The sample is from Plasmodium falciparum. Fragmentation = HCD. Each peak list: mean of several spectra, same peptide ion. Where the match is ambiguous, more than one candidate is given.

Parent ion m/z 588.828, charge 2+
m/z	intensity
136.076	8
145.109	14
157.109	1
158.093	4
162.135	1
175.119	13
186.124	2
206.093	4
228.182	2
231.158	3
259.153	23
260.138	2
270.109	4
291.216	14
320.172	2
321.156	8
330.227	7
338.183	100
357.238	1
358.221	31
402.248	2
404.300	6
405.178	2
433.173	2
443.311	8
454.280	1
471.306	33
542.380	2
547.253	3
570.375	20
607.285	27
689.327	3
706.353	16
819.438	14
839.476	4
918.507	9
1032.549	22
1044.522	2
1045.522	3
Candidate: (+144.10)-NVIVPGDYR
Posterior probability: 99%
Modified residues: an iTRAQ 4-plex tag on the N-terminus
Molecular formula: C50[13C]3H85N14[15N]O15
Calculated monoisotopic mass: 1175.6421 Da
Matched intensity: 85%
Order not shown by the fragments: P5-D7
Fragment ions:
136.076	8	Y immonium
145.109	14	whole tag
157.109	1	y1-H2O
158.093	4	y1-NH3
162.135	1	unknown
175.119	13	y1
186.124	2	unknown
206.093	4	unknown
228.182	2	unknown
231.158	3	a1
259.153	23	b1
260.138	2	unknown
270.109	4	int. PGD
291.216	14	unknown
320.172	2	y2-H2O
321.156	8	y2-NH3
330.227	7	a2
338.183	100	y2
357.238	1	unknown
358.221	31	b2
402.248	2	unknown
404.300	6	unknown
405.178	2	unknown
433.173	2	int. PGDY
443.311	8	a3
454.280	1	b3-NH3
471.306	33	b3
542.380	2	a4
547.253	3	unknown
570.375	20	b4
607.285	27	y5
689.327	3	y6-NH3
706.353	16	y6
819.438	14	y7
839.476	4	b7
918.507	9	y8
1032.549	22	unknown
1044.522	2	unknown
1045.522	3	unknown